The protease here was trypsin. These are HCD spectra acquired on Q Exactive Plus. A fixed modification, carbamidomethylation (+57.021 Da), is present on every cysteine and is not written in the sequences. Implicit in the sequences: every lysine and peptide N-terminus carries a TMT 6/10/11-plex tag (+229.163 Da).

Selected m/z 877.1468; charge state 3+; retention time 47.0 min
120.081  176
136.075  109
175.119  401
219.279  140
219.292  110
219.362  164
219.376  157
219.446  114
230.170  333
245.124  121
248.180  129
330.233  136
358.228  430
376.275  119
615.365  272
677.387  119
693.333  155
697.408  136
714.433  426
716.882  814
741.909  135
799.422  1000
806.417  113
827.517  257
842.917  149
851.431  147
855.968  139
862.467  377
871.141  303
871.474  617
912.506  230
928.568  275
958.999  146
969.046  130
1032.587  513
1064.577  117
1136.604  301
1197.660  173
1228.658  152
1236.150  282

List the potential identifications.
QGSLVITPGDREDIILSCLASR [very strong, 99%]

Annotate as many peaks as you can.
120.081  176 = ?
136.075  109 = ?
175.119  401 = y1
219.279  140 = ?
219.292  110 = ?
219.362  164 = ?
219.376  157 = ?
219.446  114 = ?
230.170  333 = cleaved tag
245.124  121 = y2-NH3
248.180  129 = ?
330.233  136 = a1
358.228  430 = b1
376.275  119 = ?
615.365  272 = b4
677.387  119 = b11^2+
693.333  155 = y6
697.408  136 = b5-NH3
714.433  426 = b5
716.882  814 = y12^2+
741.909  135 = b12^2+
799.422  1000 = b13^2+
806.417  113 = y7
827.517  257 = b6
842.917  149 = y15-NH3^2+
851.431  147 = y15^2+
855.968  139 = b14^2+
862.467  377 = ?
871.141  303 = precursor-H2O^3+
871.474  617 = precursor-NH3^3+
912.506  230 = b15^2+
928.568  275 = b7
958.999  146 = ?
969.046  130 = b16^2+
1032.587  513 = y9
1064.577  117 = y19^2+
1136.604  301 = y21^2+
1197.660  173 = b10
1228.658  152 = ?
1236.150  282 = ?

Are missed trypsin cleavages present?
1, after R11.